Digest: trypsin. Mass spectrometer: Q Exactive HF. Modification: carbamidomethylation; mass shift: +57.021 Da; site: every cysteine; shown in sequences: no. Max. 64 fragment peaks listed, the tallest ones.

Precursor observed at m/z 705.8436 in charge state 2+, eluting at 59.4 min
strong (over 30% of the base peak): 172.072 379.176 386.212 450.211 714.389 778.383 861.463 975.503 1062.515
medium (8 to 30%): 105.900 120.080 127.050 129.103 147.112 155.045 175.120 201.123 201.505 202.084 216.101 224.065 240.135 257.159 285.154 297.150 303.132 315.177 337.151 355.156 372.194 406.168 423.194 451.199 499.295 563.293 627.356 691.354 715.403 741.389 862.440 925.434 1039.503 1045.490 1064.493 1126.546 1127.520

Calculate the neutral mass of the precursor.
1409.673 Da, i.e. (m/z − 1.00728) × 2.

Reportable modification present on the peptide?
Yes, specifically oxidation on M12.

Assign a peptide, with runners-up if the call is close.
GNISNFSQLAGM(+15.99)R - 0.99

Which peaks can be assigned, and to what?
172.072 (b2) | 714.389 (y7-CH4SO) | 861.463 (y8-CH4SO) | 975.503 (y9-CH4SO) | 379.176 (y3) | 778.383 (y7) | 450.211 (y4) | 386.212 (y4-CH4SO) | 315.177 (y3-CH4SO) | 499.295 (y5-CH4SO) | 175.120 (y1) | 155.045 (b2-NH3) | 563.293 (y5) | 627.356 (y6-CH4SO) | 1039.503 (y9) | 285.154 (b3) | 1126.546 (y10) | 120.080 (Imm-F) | 257.159 (a3) | 691.354 (y6) | 355.156 (b4-NH3) | 372.194 (b4)

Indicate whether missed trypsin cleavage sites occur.
No, none.

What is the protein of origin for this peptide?
DNA-directed RNA polymerase subunit beta' (rpoC, Q04IK7, Streptococcus pneumoniae), residues 736 to 748.

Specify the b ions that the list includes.
b2, b3 and b4.